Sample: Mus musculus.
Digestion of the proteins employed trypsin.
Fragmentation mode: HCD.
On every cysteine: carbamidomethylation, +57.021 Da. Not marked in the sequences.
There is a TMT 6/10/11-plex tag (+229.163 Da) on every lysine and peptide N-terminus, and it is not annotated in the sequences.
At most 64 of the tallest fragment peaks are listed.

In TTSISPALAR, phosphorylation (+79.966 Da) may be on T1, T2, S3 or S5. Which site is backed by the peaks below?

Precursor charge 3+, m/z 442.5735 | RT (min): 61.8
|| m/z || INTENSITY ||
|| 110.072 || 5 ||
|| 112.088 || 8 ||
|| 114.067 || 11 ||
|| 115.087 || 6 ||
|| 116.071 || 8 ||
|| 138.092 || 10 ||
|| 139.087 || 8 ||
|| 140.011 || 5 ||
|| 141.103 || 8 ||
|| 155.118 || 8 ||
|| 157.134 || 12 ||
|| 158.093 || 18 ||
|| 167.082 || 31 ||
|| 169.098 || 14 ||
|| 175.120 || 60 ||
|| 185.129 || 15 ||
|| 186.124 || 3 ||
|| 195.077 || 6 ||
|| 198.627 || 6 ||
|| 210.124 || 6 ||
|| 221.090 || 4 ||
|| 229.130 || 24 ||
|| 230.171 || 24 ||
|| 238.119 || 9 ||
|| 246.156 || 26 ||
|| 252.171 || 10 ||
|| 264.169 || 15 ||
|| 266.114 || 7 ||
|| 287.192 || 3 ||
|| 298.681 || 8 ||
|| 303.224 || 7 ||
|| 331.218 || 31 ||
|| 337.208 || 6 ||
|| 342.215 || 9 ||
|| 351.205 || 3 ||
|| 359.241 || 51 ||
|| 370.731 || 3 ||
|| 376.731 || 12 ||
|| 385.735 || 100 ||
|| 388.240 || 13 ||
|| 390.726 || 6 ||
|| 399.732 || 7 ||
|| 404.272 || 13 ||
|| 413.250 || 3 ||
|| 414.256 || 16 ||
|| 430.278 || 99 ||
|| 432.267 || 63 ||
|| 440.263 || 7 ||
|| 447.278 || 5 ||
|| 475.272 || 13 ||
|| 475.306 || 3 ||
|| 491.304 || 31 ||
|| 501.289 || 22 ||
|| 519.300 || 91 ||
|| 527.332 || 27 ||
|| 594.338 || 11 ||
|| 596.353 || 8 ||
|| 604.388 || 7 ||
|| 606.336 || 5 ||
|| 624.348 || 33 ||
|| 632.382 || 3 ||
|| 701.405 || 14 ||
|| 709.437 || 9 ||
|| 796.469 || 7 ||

The site turns out to be S5: TTSIS(+79.97)PALAR. Compatible with b3 at 519.300 and b4 at 632.382: S5. Not compatible: S3. The fragment evidence, b2 at 432.267, b3 at 519.300 and b4 at 632.382, agrees with S5 but not with T2. There is a fit between b1 at 331.218, b2 at 432.267 and b3 at 519.300 and S5, and none between b1 at 331.218, b2 at 432.267 and b3 at 519.300 and T1.

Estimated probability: 99%
Peak labels:
112.09 Imm-R-NH3
141.10 PA-CO internal
157.13 AL-CO internal
158.09 y1-NH3
169.10 PA internal
175.12 y1
185.13 AL internal
229.13 y2-NH3
230.17 cleaved tag
246.16 y2
264.17 y5++
298.68 y6-H3PO4++
303.22 a1
331.22 b1
342.22 y3-NH3
359.24 y3
404.27 a2
413.25 y4-NH3
414.26 b2-H2O
430.28 y4
432.27 b2
491.30 a3
501.29 b3-H2O
519.30 b3
527.33 y5
596.35 y6-H3PO4
604.39 a4
632.38 b4
701.41 b5-H3PO4
709.44 y7-H3PO4
796.47 y8-H3PO4